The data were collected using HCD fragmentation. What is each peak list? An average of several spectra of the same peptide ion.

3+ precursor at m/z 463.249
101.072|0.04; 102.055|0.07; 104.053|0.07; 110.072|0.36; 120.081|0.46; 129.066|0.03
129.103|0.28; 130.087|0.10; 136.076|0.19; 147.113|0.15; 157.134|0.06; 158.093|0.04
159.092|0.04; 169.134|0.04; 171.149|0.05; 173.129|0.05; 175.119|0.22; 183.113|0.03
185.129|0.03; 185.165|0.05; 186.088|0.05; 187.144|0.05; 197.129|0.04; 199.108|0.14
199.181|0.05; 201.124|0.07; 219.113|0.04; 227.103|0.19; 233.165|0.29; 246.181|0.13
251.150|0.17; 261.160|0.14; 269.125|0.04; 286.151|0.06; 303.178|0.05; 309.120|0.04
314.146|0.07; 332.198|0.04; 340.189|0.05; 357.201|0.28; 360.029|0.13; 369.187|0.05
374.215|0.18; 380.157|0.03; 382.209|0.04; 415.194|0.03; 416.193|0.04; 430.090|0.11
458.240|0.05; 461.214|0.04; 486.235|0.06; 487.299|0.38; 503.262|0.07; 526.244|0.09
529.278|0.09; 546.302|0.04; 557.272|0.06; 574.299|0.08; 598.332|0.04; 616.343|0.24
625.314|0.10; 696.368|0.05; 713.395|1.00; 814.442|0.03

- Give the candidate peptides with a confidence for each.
  1. LFAGNATPELAQR - almost certain, 99%

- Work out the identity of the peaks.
  713.40 y6
120.08 imm F
487.30 y4
233.17 a2
357.20 y6(2+)
616.34 y5
175.12 y1
227.10 int PE
374.22 y3
199.11 int TP
261.16 b2
574.30 b6
314.15 int AGNA
102.06 imm E
503.26 b5
157.13 int LA-CO
286.15 y2-NH3
486.24 b5-NH3
557.27 b6-NH3
186.09 int NA
696.37 y6-NH3
340.19 int PEL
303.18 y2
598.33 y5-H2O
101.07 imm Q
332.20 b3
546.30 a6
219.11 int FA
158.09 y1-NH3
814.44 y7
185.13 int LA
129.07 int AG

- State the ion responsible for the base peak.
  The peak at m/z 713.395 is the ion y6, which here means the last 6 residues (PELAQR), charge 1+.

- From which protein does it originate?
  Ribose-phosphate pyrophosphokinase (prs, P0A717), residues 6 to 18.

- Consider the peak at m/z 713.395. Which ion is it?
  Ion y6 is the peak at m/z 713.395: the last 6 residues (PELAQR), charge 1+.

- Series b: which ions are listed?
  b2, b3, b5 and b6.